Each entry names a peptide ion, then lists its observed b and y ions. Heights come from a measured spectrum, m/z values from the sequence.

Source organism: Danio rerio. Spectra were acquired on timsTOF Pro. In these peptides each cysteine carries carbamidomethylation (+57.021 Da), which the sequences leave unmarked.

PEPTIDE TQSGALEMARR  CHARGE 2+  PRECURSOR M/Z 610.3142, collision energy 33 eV
[990.515,1000] = y9
[230.114,962] = b2
[402.257,792] = y3
[317.146,717] = b3
[533.298,717] = y4
[374.167,698] = b4
[775.424,490] = y6
[687.331,472] = b7
[662.340,453] = y5
[1045.510,415] = b10
[558.288,358] = b6
[903.483,208] = y8
[445.204,170] = b5
[846.461,170] = y7

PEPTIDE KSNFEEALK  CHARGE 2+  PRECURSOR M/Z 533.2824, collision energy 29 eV
[331.234,1000] = y3
[806.368,646] = b7
[260.197,609] = y2
[460.277,518] = y4
[937.463,491] = y8
[589.319,473] = y5
[735.331,436] = b6
[850.430,336] = y7
[330.177,309] = b3
[919.452,282] = b8
[736.388,255] = y6
[606.288,218] = b5
[477.246,100] = b4

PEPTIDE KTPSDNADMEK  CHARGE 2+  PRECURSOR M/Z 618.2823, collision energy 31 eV
[707.303,1000] = y6
[1006.415,768] = y9
[276.155,696] = y2
[407.196,696] = y3
[522.223,594] = y4
[909.362,319] = y8

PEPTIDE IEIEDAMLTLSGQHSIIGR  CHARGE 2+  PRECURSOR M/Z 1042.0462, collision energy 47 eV
[600.288,1000] = b5
[356.218,979] = b3
[802.365,936] = b7
[682.399,809] = y6
[545.341,617] = y5
[232.140,468] = y2
[671.325,468] = b6
[458.309,447] = y4
[485.261,234] = b4
[1281.727,234] = y12
[954.512,213] = y9
[1168.643,213] = y11
[345.224,192] = y3
[867.480,192] = y8

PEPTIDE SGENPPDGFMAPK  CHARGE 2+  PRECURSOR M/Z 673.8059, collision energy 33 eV
[388.146,1000] = b4
[446.243,600] = y4
[485.199,450] = b5
[862.413,380] = y8
[1073.508,310] = y10
[959.466,270] = y9
[274.103,230] = b3
[244.166,100] = y2
[650.333,90] = y6

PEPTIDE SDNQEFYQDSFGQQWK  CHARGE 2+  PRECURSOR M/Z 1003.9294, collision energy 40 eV
[574.210,1000] = b5
[646.331,698] = y5
[721.279,557] = b6
[333.192,456] = y2
[461.251,456] = y3
[445.168,443] = b4
[589.309,302] = y4
[1012.401,282] = b8
[884.342,275] = b7
[1286.580,275] = y10
[1674.667,275] = b14
[793.399,262] = y6
[1123.517,221] = y9
[995.458,201] = y8
[1418.550,148] = b12
[1127.428,141] = b9
[1562.691,134] = y12
[1214.460,128] = b10
[317.109,74] = b3
[880.431,60] = y7
[1433.648,60] = y11

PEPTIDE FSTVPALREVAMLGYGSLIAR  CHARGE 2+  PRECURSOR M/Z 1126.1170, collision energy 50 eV
[1001.541,1000] = b9
[336.155,896] = b3
[435.224,627] = b4
[779.441,567] = y7
[836.462,552] = y8
[472.324,418] = y4
[949.547,388] = y9
[616.378,358] = y6
[559.356,343] = y5
[359.240,149] = y3
[1472.793,149] = b14
[872.499,134] = b8
[1151.624,134] = y11
[1302.688,134] = b12

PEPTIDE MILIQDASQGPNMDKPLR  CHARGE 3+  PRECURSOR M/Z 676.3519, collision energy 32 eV
[358.216,1000] = b3
[471.300,952] = b4
[891.962,855] = y16++
[385.256,823] = y3
[621.817,758] = y11++
[245.132,742] = b2
[873.461,742] = y7
[1399.671,693] = b13
[714.849,661] = y13++
[485.761,613] = y8++
[778.878,597] = y14++
[948.504,597] = y17++
[514.271,581] = y9++
[657.335,564] = y12++
[835.420,548] = y15++
[1428.690,548] = y13
[578.301,500] = y10++
[970.514,387] = y8
[1155.594,371] = y10
[599.359,323] = b5
[714.385,323] = b6
[1027.535,306] = y9
[513.351,161] = y4
[628.378,161] = y5
[1242.626,161] = y11
[1556.749,161] = y14
[759.418,145] = y6
[785.423,145] = b7

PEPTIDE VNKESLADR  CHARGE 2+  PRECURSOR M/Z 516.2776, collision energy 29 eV
[690.342,1000] = y6
[561.299,879] = y5
[474.267,338] = y4
[818.437,334] = y7
[471.256,151] = b4
[361.183,135] = y3
[290.146,126] = y2
[342.214,110] = b3
[932.480,104] = y8
[558.288,65] = b5
[857.436,54] = b8
[742.409,41] = b7